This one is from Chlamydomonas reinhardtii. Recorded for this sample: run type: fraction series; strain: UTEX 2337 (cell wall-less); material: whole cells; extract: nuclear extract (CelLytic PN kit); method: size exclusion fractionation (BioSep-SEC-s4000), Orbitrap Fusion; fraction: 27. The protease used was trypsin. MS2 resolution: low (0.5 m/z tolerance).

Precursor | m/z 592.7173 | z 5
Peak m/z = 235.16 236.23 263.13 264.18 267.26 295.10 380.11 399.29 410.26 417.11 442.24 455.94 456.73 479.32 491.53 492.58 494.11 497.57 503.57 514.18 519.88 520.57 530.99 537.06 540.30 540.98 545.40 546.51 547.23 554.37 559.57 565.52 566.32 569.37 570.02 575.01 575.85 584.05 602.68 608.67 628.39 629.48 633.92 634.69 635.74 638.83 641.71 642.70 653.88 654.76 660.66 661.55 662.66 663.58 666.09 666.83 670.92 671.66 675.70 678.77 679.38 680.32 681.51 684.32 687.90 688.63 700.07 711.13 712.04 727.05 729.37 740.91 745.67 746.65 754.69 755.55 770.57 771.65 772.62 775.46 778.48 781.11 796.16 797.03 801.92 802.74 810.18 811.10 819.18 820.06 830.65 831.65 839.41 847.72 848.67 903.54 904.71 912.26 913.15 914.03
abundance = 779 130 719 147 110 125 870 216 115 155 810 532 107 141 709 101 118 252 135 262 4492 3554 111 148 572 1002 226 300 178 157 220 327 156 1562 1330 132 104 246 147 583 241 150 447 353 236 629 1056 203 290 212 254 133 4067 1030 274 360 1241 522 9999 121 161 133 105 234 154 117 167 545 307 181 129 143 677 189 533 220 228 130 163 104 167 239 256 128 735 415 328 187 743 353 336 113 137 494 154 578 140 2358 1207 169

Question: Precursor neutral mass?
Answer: Applying (m/z − 1.00728) × 5 yields 2958.550 Da.

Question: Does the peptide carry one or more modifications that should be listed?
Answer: No.

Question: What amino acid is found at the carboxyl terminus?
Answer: Lysine, symbol K.

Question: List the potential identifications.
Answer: YVFFAFPHIAINSEGEVGAISRPGRPK 0.99

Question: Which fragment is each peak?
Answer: 235.16 a2; 263.13 b2; 442.24 y13(3+); 519.88 y10(2+); 569.37 y11(2+); 628.39 b5; 662.66 y13(2+); 770.57 y15(2+); 912.26 b16(2+)

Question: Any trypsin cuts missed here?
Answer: No site was missed.

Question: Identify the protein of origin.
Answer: Low-CO2 inducible protein LCIC (LciC, Q75NZ1), residues 172 to 198.

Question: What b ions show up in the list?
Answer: b2, b5 and b16.